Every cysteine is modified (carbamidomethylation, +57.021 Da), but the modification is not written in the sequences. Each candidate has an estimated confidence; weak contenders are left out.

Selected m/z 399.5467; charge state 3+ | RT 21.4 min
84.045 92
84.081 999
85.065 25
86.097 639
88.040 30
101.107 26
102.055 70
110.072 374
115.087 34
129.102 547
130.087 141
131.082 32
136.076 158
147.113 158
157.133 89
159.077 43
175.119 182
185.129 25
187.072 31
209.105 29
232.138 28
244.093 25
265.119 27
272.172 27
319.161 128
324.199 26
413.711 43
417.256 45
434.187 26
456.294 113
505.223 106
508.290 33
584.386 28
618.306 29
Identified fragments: immonium E-H2O (84.045), immonium K-NH3 (84.081), immonium L/I (86.097), immonium D (88.040), a(1) (101.107), immonium E (102.055), immonium H (110.072), y(1)-H2O (129.102), y(1)-NH3 (130.087), y(1) (147.113), ADG internal (244.093), y(3) (319.161), y(8) 2+ (413.711), y(4) (434.187), y(5) (505.223), b(4) (508.290), y(6) (618.306)
What it could be:
#1 KLEHAIADGDK (99%)
Mods: none | Elemental formula: C51H85N15O18 | Calculated mass: 1195.6197 Da | Precursor mass error: -1.2 ppm | From protein: Ketosynthase family 3 (KS3) domain-containing protein (PANT1444_LOCUS3991, A0A7S0E519) | Position in protein: 348-358 | Neutral mass: 1195.618 Da

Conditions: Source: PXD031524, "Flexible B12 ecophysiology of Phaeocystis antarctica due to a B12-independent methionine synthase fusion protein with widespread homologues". The sample was sourced from Phaeocystis antarctica. enzyme=trypsin. Instrument | Q Exactive.